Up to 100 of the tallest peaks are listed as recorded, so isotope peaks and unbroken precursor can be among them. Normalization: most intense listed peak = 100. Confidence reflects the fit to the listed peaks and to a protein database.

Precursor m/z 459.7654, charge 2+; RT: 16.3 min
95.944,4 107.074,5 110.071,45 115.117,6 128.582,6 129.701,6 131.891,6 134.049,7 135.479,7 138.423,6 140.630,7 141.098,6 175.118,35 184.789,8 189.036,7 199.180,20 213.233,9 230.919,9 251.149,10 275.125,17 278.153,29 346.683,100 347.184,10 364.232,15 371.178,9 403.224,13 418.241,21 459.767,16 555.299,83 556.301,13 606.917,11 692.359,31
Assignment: ILHHKDR (confidence 0.99)
Modified residues: none; Elemental formula: C40H67N15O10; Monoisotopic mass: 917.5195 Da; Bonds covered: 5 of 6; Measured neutral mass: 917.516 Da; Residues the ladder does not order: K5-D6
Assignments: Imm-H at 110.071; y1 at 175.118; a2 at 199.180; b4++ at 251.149; internal HH at 275.125; y4++ at 278.153; y5++ at 346.683; y5++ isotope at 347.184; b3 at 364.232; y6++ at 403.224; y3 at 418.241; prec++ at 459.767; y4 at 555.299; y4 isotope at 556.301; y5 at 692.359

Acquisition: Organism of origin: Flavobacterium johnsoniae UW101. Experimental condition: strain: UW101; extract: SDS-PAGE gel bands, trypsin digest. enzyme=trypsin. Spectra from Orbitrap Fusion Lumos.